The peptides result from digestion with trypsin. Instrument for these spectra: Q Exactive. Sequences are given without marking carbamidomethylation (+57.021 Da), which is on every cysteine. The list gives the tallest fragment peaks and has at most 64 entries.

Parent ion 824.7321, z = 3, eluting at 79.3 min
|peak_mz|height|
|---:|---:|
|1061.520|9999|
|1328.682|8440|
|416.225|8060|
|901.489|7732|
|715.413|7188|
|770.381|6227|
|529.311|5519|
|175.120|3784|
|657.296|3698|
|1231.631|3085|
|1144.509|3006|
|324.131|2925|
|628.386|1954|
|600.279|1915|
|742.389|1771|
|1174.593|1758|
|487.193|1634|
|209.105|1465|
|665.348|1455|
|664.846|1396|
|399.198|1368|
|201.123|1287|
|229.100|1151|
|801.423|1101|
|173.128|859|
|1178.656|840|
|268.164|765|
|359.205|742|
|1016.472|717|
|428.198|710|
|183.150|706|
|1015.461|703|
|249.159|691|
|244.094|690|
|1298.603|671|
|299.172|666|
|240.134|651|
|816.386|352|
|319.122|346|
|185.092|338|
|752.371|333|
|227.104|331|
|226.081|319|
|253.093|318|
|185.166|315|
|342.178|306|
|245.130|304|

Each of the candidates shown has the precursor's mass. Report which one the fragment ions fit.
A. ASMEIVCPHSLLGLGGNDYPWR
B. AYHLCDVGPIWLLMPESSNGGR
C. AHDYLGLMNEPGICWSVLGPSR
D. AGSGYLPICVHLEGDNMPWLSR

C
Ion types: b and y; matched: 1 for A, 1 for B, 21 for C and 1 for D.

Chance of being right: 99%
Fragment matches: 175.120: y1, 359.205: y3, 416.225: y4, 529.311: y5, 628.386: y6, 715.413: y7, 901.489: y8, 1061.520: y9, 1174.593: y10, 1231.631: y11, 1328.682: y12, 664.846: y12 2+, 209.105: b2, 324.131: b3, 487.193: b4, 600.279: b5, 657.296: b6, 770.381: b7, 1015.461: b9, 1144.509: b10, 1298.603: b12, 342.178: y3-NH3, 399.198: y4-NH3, 752.371: b7-H2O, 742.389: a7, 185.092: PS internal, 226.081: NE-H2O internal, 227.104: EP internal, 244.094: NE internal, 245.130: LM internal, 253.093: HD internal, 268.164: PGI internal, 428.198: PGIC internal, 665.348: y12 2+ M+1, 1016.472: b9 M+1